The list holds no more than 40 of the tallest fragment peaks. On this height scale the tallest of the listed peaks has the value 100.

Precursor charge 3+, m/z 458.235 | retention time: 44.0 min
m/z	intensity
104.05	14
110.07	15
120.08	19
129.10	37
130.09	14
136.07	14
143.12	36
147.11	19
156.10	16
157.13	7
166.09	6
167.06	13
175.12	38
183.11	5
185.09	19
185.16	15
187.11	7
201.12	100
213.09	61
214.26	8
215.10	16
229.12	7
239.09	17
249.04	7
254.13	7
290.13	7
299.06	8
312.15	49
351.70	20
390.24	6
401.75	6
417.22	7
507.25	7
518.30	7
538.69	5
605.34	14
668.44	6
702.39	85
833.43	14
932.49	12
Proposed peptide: DIPDVMPSQSKR
ID confidence: secure
Mods: none | Bond coverage: 8 of 11 | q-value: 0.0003 | Observed mass: 1371.683 Da | Order not shown by the fragments: D1-I2, P3-D4, S10-K11
Peaks accounted for:
104.05	14	Imm-M
110.07	15	none
120.08	19	none
129.10	37	none
130.09	14	none
136.07	14	none
143.12	36	none
147.11	19	none
156.10	16	none
157.13	7	none
166.09	6	none
167.06	13	none
175.12	38	y1
183.11	5	none
185.09	19	int(PS)
185.16	15	none
187.11	7	int(DV-CO)
201.12	100	a2
213.09	61	int(PD)
214.26	8	none
215.10	16	int(DV)
229.12	7	b2
239.09	17	none
249.04	7	none
254.13	7	none
290.13	7	none
299.06	8	none
312.15	49	int(PDV)
351.70	20	y6++
390.24	6	y3
401.75	6	none
417.22	7	y7++
507.25	7	none
518.30	7	y4
538.69	5	none
605.34	14	y5
668.44	6	none
702.39	85	y6
833.43	14	y7
932.49	12	y8

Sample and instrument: In terms of species, the sample is from Dreissena polymorpha. Proteins were cut into peptides with trypsin. These spectra were measured on Q Exactive HF.